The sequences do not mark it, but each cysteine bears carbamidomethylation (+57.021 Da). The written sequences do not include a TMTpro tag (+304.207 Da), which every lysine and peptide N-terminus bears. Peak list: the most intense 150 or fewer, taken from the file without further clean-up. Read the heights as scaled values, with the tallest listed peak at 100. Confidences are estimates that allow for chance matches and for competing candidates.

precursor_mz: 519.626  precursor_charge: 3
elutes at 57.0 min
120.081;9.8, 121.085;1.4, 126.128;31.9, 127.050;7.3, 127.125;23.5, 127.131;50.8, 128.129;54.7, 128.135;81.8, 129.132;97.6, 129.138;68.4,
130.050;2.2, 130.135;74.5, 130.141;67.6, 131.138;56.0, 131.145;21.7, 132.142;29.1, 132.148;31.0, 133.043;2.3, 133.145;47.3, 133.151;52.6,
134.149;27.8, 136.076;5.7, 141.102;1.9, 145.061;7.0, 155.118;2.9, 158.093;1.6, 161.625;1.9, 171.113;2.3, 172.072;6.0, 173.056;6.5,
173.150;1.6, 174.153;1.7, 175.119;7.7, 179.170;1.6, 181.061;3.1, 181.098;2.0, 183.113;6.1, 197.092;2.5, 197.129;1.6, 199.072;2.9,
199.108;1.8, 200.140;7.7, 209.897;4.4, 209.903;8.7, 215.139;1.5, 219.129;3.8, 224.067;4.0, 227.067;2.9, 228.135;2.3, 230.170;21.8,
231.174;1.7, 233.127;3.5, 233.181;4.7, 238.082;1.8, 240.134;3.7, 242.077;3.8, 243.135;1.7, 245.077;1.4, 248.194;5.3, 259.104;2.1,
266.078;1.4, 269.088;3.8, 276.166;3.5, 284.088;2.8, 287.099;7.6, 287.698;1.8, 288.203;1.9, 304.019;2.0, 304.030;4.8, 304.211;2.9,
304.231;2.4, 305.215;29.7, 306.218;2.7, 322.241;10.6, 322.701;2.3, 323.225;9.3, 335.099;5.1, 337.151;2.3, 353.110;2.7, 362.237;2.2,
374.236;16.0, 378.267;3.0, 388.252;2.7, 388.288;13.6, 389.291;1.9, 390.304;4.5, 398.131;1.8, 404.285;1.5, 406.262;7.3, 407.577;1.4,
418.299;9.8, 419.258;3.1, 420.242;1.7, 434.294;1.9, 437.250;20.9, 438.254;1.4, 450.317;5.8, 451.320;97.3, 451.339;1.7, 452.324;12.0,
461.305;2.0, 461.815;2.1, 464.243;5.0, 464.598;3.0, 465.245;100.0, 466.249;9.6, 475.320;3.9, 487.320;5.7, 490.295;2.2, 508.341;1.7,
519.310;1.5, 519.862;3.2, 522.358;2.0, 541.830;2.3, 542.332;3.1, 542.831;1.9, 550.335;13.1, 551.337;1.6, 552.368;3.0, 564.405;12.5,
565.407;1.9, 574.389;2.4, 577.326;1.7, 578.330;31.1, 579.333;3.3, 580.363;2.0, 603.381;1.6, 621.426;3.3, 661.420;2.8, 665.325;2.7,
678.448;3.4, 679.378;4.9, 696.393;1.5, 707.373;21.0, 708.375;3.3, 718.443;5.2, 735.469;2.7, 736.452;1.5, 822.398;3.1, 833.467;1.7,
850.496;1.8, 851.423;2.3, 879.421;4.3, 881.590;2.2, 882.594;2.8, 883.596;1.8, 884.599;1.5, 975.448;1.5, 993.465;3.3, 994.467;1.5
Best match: CLEN(+0.98)GNLK
Confidence: 99%
Modified residues: deamidation on N4 | Formula: C54[13C]14H115N13[15N]4O21S | Calculated mass: 1555.8525 Da | Explained intensity: 79%
Assignments: reporter 126.128; reporter 127.125; reporter 127.131; reporter 128.129; reporter 128.135; reporter 129.132; reporter 129.138; reporter 130.135; reporter 130.141; reporter 131.138; reporter 131.145; reporter 132.142; reporter 132.148; imm(C(cam)) 133.043; reporter 133.145; reporter 133.151; reporter 134.149; int(N(+0.98)G-CO) 145.061; int(GN) 172.072; int(N(+0.98)G) 173.056; int(NL-CO) 200.140; int(LE-CO) 215.139; int(EN(+0.98)-H2O) 227.067; int(NL) 228.135; int(LE) 243.135; int(EN(+0.98)) 245.077; int(N(+0.98)GN) 287.099; cleaved tag 305.215; cleaved tag isotope 306.218; y1-NH3 434.294; a1 437.250; a1 isotope 438.254; y1 451.320; y1 isotope 452.324; b1 465.245; b1 isotope 466.249; a2 550.335; a2 isotope 551.337; y2 564.405; y2 isotope 565.407; b2 578.330; b2 isotope 579.333; y3-NH3 661.420; y3 678.448; a3 679.378; b3 707.373; b3 isotope 708.375; y4-NH3 718.443; y4 735.469; b4 822.398; y5-NH3 833.467; y5 850.496; a5 851.423; b5 879.421; b6-H2O 975.448; b6 993.465; b6 isotope 994.467

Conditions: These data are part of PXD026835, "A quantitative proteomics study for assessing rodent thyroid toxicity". Organism of origin: Rattus norvegicus. Tissue lysed in RIPA buffer with inhibitors; SP3 digestion with trypsin; TMTpro 16-plex labelling; two fractions; nano-LC (UltiMate 3000, NanoMate ESI) on Q Exactive HF, top-15 data-dependent acquisition. Experimental condition: strain: Wistar (RjHan:WI), male; material: liver; fraction: 1. The proteins had been digested by trypsin. Mass spectrometer: Q Exactive HF. Fragmentation method: HCD.